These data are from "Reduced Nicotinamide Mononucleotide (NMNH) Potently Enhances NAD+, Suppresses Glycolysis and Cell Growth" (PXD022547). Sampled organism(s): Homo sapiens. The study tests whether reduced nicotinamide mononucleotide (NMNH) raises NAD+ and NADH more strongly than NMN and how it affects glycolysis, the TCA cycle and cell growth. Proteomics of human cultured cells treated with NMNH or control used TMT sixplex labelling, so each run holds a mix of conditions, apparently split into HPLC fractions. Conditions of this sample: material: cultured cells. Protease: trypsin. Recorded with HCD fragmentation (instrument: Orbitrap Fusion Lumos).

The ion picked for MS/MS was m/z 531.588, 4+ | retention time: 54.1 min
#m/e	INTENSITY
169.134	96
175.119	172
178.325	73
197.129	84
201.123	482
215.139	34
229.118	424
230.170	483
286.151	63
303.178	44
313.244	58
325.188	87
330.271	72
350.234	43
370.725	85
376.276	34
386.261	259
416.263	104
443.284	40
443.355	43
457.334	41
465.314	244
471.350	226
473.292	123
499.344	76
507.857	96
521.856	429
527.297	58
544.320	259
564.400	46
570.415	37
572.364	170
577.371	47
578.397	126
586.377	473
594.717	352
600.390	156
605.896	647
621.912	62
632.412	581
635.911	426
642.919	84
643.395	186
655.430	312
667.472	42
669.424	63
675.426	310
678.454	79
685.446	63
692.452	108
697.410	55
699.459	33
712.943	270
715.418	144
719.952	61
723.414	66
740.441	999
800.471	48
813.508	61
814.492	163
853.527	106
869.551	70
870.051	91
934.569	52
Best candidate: VEIK(+229.16)DVK(+229.16)LPVQLQR (0.99)
Calculated mass: 2122.3244 Da
Explained intensity: 78%
Bonds covered: 13 of 13
Source protein: Stomatin (STOM, P27105)
Organism: Homo sapiens
Neutral mass: 2122.323 Da
Order not shown by the fragments: none
Labelled peaks: [(169.134, "PV-CO internal"), (175.119, "y1"), (197.129, "PV internal"), (201.123, "a2"), (229.118, "b2"), (230.170, "whole tag"), (286.151, "y2-NH3"), (303.178, "y2"), (325.188, "PVQ internal"), (350.234, "b4^2"), (370.725, "y6^2"), (416.263, "y3"), (443.355, "IK(+229.16)-CO internal"), (457.334, "VK(+229.16) internal"), (471.350, "IK(+229.16) internal"), (473.292, "K(+229.16)D internal"), (527.297, "y4-NH3"), (544.320, "y4"), (570.415, "VK(+229.16)L internal"), (572.364, "K(+229.16)DV internal"), (586.377, "IK(+229.16)D internal"), (594.717, "y11^3"), (600.390, "EIK(+229.16) internal"), (605.896, "y8^2"), (632.412, "y12^3"), (635.911, "b7^2"), (643.395, "y5"), (655.430, "y9^2"), (667.472, "VK(+229.16)LP internal"), (675.426, "y13^3"), (685.446, "IK(+229.16)DV internal"), (692.452, "b8^2"), (699.459, "b4"), (712.943, "y10^2"), (715.418, "EIK(+229.16)D internal"), (723.414, "y6-NH3"), (740.441, "y6"), (814.492, "b5"), (853.527, "y7")]